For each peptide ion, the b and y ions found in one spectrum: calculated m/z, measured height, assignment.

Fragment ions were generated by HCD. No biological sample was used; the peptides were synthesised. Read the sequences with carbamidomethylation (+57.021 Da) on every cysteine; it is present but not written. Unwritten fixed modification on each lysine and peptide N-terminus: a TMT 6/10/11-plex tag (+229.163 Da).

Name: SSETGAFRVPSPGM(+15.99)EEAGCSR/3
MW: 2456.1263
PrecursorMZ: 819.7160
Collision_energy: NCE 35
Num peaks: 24
175.119 44 y1
262.151 12 y2
317.202 20 b1
404.234 10 b2
479.203 11 y4
533.277 100 b3
550.240 49 y5
555.221 8 y10^2+
582.814 15 b9^2+
634.325 11 b4
674.857 25 b11^2+
679.283 21 y6
691.346 31 b5
751.894 17 b13^2+
762.383 73 b6
808.325 19 y7
825.411 4 b14^2+
889.933 4 b15^2+
909.452 27 b7
954.454 6 b16^2+
1065.553 4 b8
1142.015 4 b20^2+
1293.520 9 y12
1348.706 6 b11

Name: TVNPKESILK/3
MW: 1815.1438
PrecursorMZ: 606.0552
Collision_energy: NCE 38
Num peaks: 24
331.218 50 b1
376.276 55 y1
430.286 39 b2
489.360 44 y2
499.824 28 b5^2+
544.329 60 b3
564.345 43 b6^2+
588.392 5 y6^2+
602.444 16 y3
607.861 41 b7^2+
636.918 100 y7^2+
641.382 3 b4
664.403 32 b8^2+
689.476 33 y4
693.940 43 y8^2+
720.945 23 b9^2+
743.474 25 y9^2+
818.518 18 y5
998.640 1 b5
1175.776 2 y6
1214.714 2 b7
1272.829 4 y7
1327.799 2 b8
1485.940 2 y9

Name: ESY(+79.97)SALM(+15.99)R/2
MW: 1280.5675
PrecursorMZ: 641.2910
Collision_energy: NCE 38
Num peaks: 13
175.119 100 y1
322.154 8 y2
359.213 42 b1
435.238 3 y3
446.245 12 b2
506.276 1 y4
593.308 6 y5
689.274 7 b3
776.307 22 b4
847.344 63 b5
923.369 3 y7
960.428 35 b6
1107.463 4 b7

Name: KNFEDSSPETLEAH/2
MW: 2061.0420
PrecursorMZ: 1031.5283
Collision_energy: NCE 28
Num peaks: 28
156.077 37 y1
227.114 25 y2
356.156 15 y3
469.241 7 y4
570.288 12 y5
587.428 5 b1
633.840 5 b7^2+
701.471 2 b2
746.888 8 b9^2+
796.384 14 y7
797.412 24 b10^2+
848.539 2 b3
853.954 19 b11^2+
883.416 2 y8
918.475 87 b12^2+
953.994 100 b13^2+
970.448 15 y9
977.582 6 b4
1085.475 3 y10
1092.609 25 b5
1179.641 4 b6
1266.673 15 b7
1475.629 1 y13
1492.768 6 b9
1593.816 3 b10
1706.900 3 b11
1835.943 4 b12
1906.980 4 b13

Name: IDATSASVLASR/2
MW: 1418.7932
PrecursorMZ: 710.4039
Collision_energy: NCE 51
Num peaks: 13
175.119 83 y1
262.151 14 y2
333.188 11 y3
343.254 37 b1
446.272 6 y4
458.281 100 b2
529.318 41 b3
630.366 39 b4
717.398 49 b5
788.435 28 b6
790.442 7 y8
875.467 22 b7
962.527 9 y10

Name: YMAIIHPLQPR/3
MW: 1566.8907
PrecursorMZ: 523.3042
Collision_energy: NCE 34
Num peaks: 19
175.119 2 y1
272.172 5 y2
305.687 13 y5^2+
374.217 12 y6^2+
393.234 2 b1
400.230 5 y3
479.773 9 b6^2+
513.314 9 y4
524.274 5 b2
528.299 1 b7^2+
584.841 1 b8^2+
595.311 28 b3
610.367 100 y5
648.870 2 b9^2+
708.395 51 b4
747.426 15 y6
821.479 46 b5
860.510 2 y7
958.538 3 b6

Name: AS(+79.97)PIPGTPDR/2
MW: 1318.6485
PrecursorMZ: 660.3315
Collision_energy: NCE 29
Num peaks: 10
175.119 46 y1
290.146 2 y2
301.207 19 b1
387.199 12 y3
468.206 50 b2
488.246 3 y4
642.321 71 y6
678.343 42 b4
852.457 100 y8
1145.544 5 b9

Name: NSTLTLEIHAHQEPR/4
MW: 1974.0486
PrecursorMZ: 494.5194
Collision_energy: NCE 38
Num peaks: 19
175.119 20 y1
272.172 82 y2
333.670 6 y5^2+
344.213 20 b1
369.188 6 y6^2+
401.214 6 y3
431.245 39 b2
437.718 29 y7^2+
494.260 17 y8^2+
529.273 19 y4
532.293 100 b3
558.781 19 y9^2+
615.323 13 y10^2+
645.377 30 b4
665.847 16 y11^2+
666.332 57 y5
737.369 54 y6
746.425 7 b5
874.428 30 y7

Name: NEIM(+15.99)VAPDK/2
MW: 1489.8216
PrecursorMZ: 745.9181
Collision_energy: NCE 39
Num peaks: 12
344.213 29 b1
376.276 100 y1
473.256 78 b2
491.303 8 y2
586.340 54 b3
588.355 79 y3
659.393 39 y4
733.375 11 b4
758.461 11 y5
832.444 6 b5
903.481 5 b6
905.496 2 y6

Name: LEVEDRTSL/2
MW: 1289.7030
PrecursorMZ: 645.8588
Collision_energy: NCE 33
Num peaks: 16
132.102 10 y1
219.134 34 y2
320.182 5 y3
343.254 44 b1
472.297 61 b2
476.283 100 y4
486.272 65 b6^2+
536.795 20 b7^2+
571.365 34 b3
580.311 39 b8^2+
591.310 82 y5
700.408 87 b4
720.352 11 y6
815.435 70 b5
819.421 32 y7
948.463 33 y8

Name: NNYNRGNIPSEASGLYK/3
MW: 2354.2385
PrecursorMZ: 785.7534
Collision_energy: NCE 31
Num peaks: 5
376.276 50 y1
539.339 50 y2
744.873 50 b11^2+
796.477 50 y5
1180.641 100 y9